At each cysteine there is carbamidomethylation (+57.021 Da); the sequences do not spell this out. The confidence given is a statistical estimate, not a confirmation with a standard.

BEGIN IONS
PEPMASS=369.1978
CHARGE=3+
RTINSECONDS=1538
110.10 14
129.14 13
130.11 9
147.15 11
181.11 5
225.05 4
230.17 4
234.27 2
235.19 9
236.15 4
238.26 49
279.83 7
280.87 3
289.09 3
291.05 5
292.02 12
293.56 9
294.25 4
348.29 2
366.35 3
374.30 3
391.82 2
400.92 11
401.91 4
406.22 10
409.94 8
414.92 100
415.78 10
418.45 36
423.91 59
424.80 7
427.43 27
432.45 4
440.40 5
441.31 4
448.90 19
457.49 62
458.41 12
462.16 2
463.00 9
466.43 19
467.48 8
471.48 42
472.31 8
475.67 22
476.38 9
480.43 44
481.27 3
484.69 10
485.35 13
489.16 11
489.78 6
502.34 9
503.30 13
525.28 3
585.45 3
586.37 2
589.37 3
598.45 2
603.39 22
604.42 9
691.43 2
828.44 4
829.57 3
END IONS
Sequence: HDLHTQNIK [99%]
Modified residues: none
Error: +3.6 ppm
Explained intensity: 51%
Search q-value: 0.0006
From protein: Signal transduction protein (B9G79_09230, A0A1Z3N8D7)
Position in protein: 267-275
Protein's organism: Bdellovibrio bacteriovorus
Precursor neutral mass: 1104.572 Da
Residues the ladder does not order: none
Ion assignments: y_1 at 147.15 | y_3 at 374.30 | y_4 at 502.34 | y_5 at 603.39 | y_7++ at 427.43 | y_8++ at 484.69 | b_3 at 366.35 | b_4 at 503.30 | b_7++ at 423.91 | b_8++ at 480.43 | y_1-H2O at 129.14 | y_7-H2O++ at 418.45 | b_2-H2O at 235.19 | b_3-H2O at 348.29 | b_7-H2O at 828.44 | b_7-H2O++ at 414.92 | b_8-H2O++ at 471.48 | a_2 at 225.05 | imm. H at 110.10 | b_7-H2O iso1 at 829.57

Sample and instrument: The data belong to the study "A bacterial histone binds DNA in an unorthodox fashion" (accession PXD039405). Experimental condition: organism: Bdellovibrio bacteriovorus; material: cells; extract: sucrose gradient top fraction (soluble cytosolic proteins); method: LTQ Orbitrap Velos, CID, 120 min stepped gradient. The proteins underwent trypsin digestion. These are CID spectra. Fragments were measured at unit resolution, so match them within 0.5 m/z.